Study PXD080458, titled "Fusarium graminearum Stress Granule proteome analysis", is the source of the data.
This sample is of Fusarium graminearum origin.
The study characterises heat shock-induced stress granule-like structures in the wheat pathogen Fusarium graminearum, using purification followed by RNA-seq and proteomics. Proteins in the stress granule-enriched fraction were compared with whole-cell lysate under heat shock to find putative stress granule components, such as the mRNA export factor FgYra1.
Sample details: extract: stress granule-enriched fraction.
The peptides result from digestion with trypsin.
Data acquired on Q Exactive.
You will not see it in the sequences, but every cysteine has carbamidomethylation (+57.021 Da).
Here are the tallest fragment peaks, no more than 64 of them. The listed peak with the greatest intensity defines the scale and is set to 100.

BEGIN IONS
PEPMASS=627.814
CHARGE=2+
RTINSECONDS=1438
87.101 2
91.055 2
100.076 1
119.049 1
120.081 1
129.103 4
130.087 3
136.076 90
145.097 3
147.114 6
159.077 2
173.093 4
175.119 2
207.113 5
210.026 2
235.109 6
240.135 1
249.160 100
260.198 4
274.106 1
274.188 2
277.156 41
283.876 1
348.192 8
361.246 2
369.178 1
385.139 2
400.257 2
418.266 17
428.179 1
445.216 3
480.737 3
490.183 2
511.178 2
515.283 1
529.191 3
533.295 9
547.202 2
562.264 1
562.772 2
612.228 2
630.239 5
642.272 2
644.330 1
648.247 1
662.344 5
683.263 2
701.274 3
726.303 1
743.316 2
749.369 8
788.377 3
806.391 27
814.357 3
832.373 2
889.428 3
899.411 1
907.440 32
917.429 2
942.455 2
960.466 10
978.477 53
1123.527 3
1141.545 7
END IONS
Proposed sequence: LYATGSEDGTIK
Match probability: 0.99
Elemental formula: C54H87N13O21
Theoretical neutral mass: 1253.6139 Da
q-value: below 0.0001
Source protein: Serine-threonine kinase receptor-associated protein (FUG_LOCUS220957, A0A2H3G5K8)
Protein positions: 317-328
Organism: Gibberella zeae
Neutral mass: 1253.613 Da
Residues whose order the peaks leave open: none
Fragment ions:
249.16	a2
136.08	imm. Y
978.48	y10
277.16	b2
907.44	y9
806.39	y8
418.27	y4
960.47	y10-H2O
533.30	y5
749.37	y7
348.19	b3
1141.55	y11
147.11	y1
235.11	int(YA)
662.34	y6
207.11	int(YA-CO)
129.10	y1-H2O
173.09	int(AT)
260.20	y2
130.09	y1-NH3
788.38	y8-H2O
480.74	y10-H2O^2
145.10	int(AT-CO)
445.22	y9-H2O^2
889.43	y9-H2O
1123.53	y11-H2O
400.26	y4-H2O
361.25	y3
159.08	int(TG)
274.11	int(GSE)
644.33	y6-H2O
515.28	y5-H2O
562.26	y11-H2O^2